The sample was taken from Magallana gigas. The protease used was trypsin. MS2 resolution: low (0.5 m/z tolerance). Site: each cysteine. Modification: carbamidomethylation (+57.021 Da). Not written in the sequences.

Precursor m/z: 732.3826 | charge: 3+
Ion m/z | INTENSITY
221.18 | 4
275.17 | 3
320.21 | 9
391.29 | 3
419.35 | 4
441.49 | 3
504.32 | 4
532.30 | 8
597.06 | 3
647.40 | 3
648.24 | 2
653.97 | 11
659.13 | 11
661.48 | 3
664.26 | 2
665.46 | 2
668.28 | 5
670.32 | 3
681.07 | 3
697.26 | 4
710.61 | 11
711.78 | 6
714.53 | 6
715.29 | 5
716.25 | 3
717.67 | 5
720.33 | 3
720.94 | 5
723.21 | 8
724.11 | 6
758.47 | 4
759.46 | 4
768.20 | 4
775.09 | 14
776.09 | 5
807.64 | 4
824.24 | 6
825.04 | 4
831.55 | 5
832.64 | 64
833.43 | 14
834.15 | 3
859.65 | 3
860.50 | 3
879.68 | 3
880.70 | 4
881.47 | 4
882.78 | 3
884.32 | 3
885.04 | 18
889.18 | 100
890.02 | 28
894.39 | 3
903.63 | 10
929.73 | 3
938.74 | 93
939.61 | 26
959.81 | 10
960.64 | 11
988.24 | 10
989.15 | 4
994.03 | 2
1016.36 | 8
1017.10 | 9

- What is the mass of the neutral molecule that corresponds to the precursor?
  By the relation M = (m/z − 1.00728) × 3, M is 2194.126 Da.

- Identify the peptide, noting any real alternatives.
  YGVVLDEINSSHPPELQAVK
Estimated probability: 99%

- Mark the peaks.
  221.18: b2, 320.21: b3, 419.35: b4, 532.30: b5, 647.40: b6, 653.97: y12++, 659.13: y18+++, 710.61: y13++, 775.09: y14++, 832.64: y15++, 881.47: y8, 889.18: y16++, 938.74: y17++, 988.24: y18++

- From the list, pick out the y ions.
  y8, y12, y13, y14, y15, y16, y17 and y18.

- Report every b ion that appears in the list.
  b2, b3, b4, b5 and b6.

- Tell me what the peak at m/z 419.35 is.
  That peak, m/z 419.35, is b4: the first 4 residues (YGVV), charge 1+.

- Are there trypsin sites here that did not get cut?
  None present.